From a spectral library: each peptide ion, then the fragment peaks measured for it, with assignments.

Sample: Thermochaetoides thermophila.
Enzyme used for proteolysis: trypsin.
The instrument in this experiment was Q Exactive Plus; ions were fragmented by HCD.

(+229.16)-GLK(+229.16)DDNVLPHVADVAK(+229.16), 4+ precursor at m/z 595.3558
110.071  6 H immonium; 167.092  2; 173.463  5; 173.473  3; 207.124  16 int PH-CO; 230.170  13 whole tag; 234.123  12; 235.118  13 int PH; 248.180  8; 249.170  9;
277.165  7; 326.688  5; 334.187  3 int PHV; 340.686  9; 343.253  8; 376.274  17 y1; 414.290  6; 436.782  4 b4++; 447.312  25 y2; 454.249  4;
458.286  4; 463.306  4; 473.328  3; 481.766  4; 486.286  3; 494.296  11 b5++; 507.304  10; 516.301  3; 516.635  25 b10+++; 520.250  4 int PHVAD;
533.315  7 y8++; 539.297  3; 540.326  5; 546.381  18 y3; 549.659  6 b11+++; 551.316  36 b6++; 555.010  3; 573.340  5 b12+++; 576.391  3; 586.855  17;
591.838  3; 600.351  8; 600.852  67 b7++; 607.343  6; 611.679  17 b13+++; 643.396  8 y4-H2O; 656.894  8; 657.394  100 b8++; 661.407  25 y4; 663.885  3;
705.921  3 b9++; 731.445  3; 732.444  57 y5; 737.419  4; 741.769  4; 760.453  3; 774.449  9 b10++; 794.443  8; 813.005  4; 831.513  19 y6;
914.570  4; 915.570  37; 968.572  4 y7; 1065.624  4 y8
Certainty: firm, 98%

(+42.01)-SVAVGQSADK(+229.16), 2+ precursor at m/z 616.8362
110.071  1; 143.118  4 int VA-CO; 171.112  5 int VA; 173.465  1; 175.119  1; 186.087  3 int GQ; 211.107  36 b2-H2O; 216.097  1 int QS; 228.134  1 int AVG; 229.118  48 b2;
230.170  11 whole tag; 248.180  3; 272.160  5 a3; 273.119  2 int GQS; 282.144  2 b3-H2O; 285.155  3 int VGQ; 300.140  2; 300.154  100 b3; 330.269  1; 372.185  1 int VGQS;
375.272  2; 376.275  33 y1; 380.213  3 y5-H2O++; 399.223  14 b4; 409.215  2 y6-NH3++; 456.244  3 b5; 491.302  24 y2; 561.337  1; 562.339  29 y3; 590.378  1;
631.361  3 y4-H2O; 648.369  2; 649.371  54 y4; 668.318  1; 671.333  1 b7; 759.418  3 y5-H2O; 760.404  6 y5-NH3; 777.429  13 y5; 799.415  3; 816.440  5 y6-H2O;
817.427  8 y6-NH3; 833.448  4; 834.451  89 y6; 845.972  1; 846.480  1; 915.511  1 y7-H2O; 916.497  1 y7-NH3; 933.519  15 y7; 1004.556  3 y8
Certainty: firm, 99%

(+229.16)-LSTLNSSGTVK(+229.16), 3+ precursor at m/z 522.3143
110.071  3; 157.060  5; 173.128  4; 173.466  4; 184.071  7 int NS-H2O; 202.082  5 int NS; 212.139  3; 214.082  3; 228.097  3; 228.134  4 int LN;
230.170  14 whole tag; 248.180  5; 308.204  12 y4-H2O++; 313.707  4; 322.711  3; 343.253  6 b1; 351.720  4 y5-H2O++; 358.734  3; 375.272  4; 376.275  100 y1;
414.244  12; 423.249  7; 430.285  9 b2; 435.249  2; 444.255  3; 448.755  3; 449.250  3; 474.340  3; 475.343  58 y2; 487.308  3;
503.338  5 a3; 513.322  17 b3-H2O; 530.328  3; 531.333  70 b3; 572.327  3; 576.391  26 y3; 600.391  3; 615.402  24 y4-H2O; 616.418  11 a4; 626.407  7 b4-H2O;
632.409  3; 633.412  59 y4; 643.415  4; 644.417  74 b4; 661.444  6; 702.434  14 y5-H2O; 720.444  20 y5; 730.468  4 a5; 758.460  49 b5; 771.456  3;
789.466  7 y6-H2O; 807.477  9 y6; 817.498  3 a6; 827.482  12 b6-H2O; 845.492  13 b6; 887.497  3; 903.507  3 y7-H2O; 904.525  3 a7; 914.516  3 b7-H2O; 915.500  4 b7-NH3;
932.523  7 b7; 972.521  3 b8-NH3; 989.546  6 b8; 1072.582  7 b9-H2O
Certainty: firm, 99%

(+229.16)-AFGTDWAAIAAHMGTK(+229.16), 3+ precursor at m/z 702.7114
110.071  46 H immonium; 120.081  10 F immonium; 136.075  5; 159.091  23 W immonium; 173.467  27; 181.108  5 int AH-CO; 185.128  7 int AI; 209.103  8 int AH; 230.170  29 whole tag; 248.180  12;
269.106  6 int HM; 280.140  6 int AAH; 301.206  8 b1; 365.237  5; 376.275  31 y1; 401.725  29 y5++; 431.218  7; 433.296  10; 437.244  10 y6++; 454.228  18;
462.264  5; 472.762  11 y7++; 473.326  7; 477.323  12 y2; 489.747  46; 501.286  5; 505.316  5; 525.265  30; 529.304  6 y8++; 533.342  5;
534.344  94 y3; 581.808  10; 617.325  8; 658.375  6; 665.384  100 y4; 673.415  7; 698.856  5; 707.375  9; 718.920  5; 721.371  75 b5;
733.389  5; 734.391  5; 762.397  5; 786.895  6 b13++; 790.395  5; 802.443  52 y5; 832.457  6; 849.428  19; 873.479  36 y6; 907.450  20 b6;
929.481  6; 944.517  35 y7; 974.995  5; 975.492  7; 976.501  13; 978.486  37 b7; 1021.532  5 a8; 1048.522  4; 1049.524  87 b8; 1057.601  10 y8;
1128.639  7 y9; 1162.608  18 b9; 1233.643  26 b10; 1304.680  37 b11
Certainty: firm, 99%